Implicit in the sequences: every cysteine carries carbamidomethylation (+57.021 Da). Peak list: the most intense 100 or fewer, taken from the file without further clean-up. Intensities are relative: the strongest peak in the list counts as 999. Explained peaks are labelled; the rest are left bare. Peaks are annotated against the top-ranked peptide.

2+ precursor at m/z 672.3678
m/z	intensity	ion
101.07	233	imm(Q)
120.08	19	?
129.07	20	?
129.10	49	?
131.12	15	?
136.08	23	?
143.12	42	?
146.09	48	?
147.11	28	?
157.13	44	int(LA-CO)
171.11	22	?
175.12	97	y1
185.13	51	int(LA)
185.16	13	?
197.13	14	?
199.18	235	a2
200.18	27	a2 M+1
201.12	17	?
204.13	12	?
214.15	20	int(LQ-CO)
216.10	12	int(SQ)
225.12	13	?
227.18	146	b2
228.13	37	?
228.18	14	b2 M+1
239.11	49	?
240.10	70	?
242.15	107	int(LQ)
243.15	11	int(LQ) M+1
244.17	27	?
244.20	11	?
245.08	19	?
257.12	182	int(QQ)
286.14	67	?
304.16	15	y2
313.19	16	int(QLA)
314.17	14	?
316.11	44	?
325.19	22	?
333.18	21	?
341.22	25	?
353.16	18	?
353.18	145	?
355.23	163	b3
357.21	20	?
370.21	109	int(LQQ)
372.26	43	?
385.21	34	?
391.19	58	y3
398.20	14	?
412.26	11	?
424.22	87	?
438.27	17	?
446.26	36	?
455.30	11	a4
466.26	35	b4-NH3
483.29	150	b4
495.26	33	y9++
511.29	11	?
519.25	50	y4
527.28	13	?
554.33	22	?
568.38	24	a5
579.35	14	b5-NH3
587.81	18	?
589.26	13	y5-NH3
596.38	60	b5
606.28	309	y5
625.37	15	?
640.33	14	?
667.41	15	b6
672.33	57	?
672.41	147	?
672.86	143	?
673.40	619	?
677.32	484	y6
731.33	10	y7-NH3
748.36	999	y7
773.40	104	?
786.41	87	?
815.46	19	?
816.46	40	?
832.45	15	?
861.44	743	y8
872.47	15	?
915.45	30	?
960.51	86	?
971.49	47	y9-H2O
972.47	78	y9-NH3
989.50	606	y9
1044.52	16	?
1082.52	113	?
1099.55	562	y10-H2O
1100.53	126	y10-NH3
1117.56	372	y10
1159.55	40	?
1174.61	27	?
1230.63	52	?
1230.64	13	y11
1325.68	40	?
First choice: ILQQLAASQSER
Estimated confidence: almost certain, 99%
Alternative assignments: -
Mods: none
Theoretical neutral mass: 1342.7205 Da
Share of listed intensity explained: 68%
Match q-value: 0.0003
Neutral mass: 1342.721 Da

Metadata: Species of origin: Nicotiana benthamiana. Recorded for this sample: material: leaf nuclear fractions and isolated Cajal bodies; extract: fluorescence-activated sorted nuclei and particles, crosslink reversed; method: label-free, Orbitrap Exploris 480, top20 HCD; pooled peak list. The protease here was trypsin. Fragment peaks have been charge-reduced to 1+ wherever their charge could be determined.